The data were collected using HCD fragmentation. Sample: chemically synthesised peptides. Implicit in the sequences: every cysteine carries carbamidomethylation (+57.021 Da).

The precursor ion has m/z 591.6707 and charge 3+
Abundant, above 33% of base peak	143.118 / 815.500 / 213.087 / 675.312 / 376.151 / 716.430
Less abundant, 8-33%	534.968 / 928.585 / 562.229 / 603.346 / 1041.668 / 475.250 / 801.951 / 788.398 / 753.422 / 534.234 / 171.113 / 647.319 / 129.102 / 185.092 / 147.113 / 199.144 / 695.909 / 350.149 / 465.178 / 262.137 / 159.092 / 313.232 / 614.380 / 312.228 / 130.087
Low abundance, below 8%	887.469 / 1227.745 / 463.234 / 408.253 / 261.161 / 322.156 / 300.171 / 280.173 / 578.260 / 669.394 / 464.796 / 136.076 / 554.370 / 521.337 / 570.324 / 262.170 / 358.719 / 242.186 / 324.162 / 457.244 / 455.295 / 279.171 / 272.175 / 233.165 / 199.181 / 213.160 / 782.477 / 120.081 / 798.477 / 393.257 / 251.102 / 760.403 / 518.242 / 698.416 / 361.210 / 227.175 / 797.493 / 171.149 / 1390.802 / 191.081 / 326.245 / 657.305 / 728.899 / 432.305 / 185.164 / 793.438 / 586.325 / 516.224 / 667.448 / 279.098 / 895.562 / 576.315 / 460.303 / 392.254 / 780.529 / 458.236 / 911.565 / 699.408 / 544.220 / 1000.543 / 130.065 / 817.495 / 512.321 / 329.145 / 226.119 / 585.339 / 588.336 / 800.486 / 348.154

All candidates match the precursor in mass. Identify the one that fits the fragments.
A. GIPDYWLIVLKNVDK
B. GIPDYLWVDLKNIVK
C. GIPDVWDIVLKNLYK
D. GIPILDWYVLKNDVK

Option A, GIPDYWLIVLKNVDK.

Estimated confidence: secure
Labelled peaks:
147.113: y1
262.137: y2
361.210: y3
475.250: y4
603.346: y5
716.430: y6
358.719: y6++
815.500: y7
408.253: y7++
928.585: y8
464.796: y8++
1041.668: y9
521.337: y9++
1227.745: y10
614.380: y10++
1390.802: y11
695.909: y11++
753.422: y12++
801.951: y13++
534.968: y13+++
171.113: b2
129.102: y1-H2O
130.087: y1-NH3
457.244: y4-H2O
585.339: y5-H2O
586.325: y5-NH3
698.416: y6-H2O
699.408: y6-NH3
797.493: y7-H2O
798.477: y7-NH3
911.565: y8-NH3
793.438: y13-NH3++
143.118: a2
185.092: int PD-CO
185.164: int IV-CO
199.181: int LI-CO
213.087: int PD
213.160: int IV
227.175: int LI
242.186: int LK
251.102: int DY-CO
272.175: int WL-CO
279.098: int DY
300.171: int WL
322.156: int YW-CO
326.245: int LIV
329.145: int NVD
350.149: int YW
376.151: int PDY
455.295: int VLKN
463.234: int YWL
465.178: int DYW
512.321: int WLIV
562.229: int PDYW
576.315: int YWLI
578.260: int DYWL
675.312: int PDYWL
788.398: int PDYWLI
136.076: immonium Y
159.092: immonium W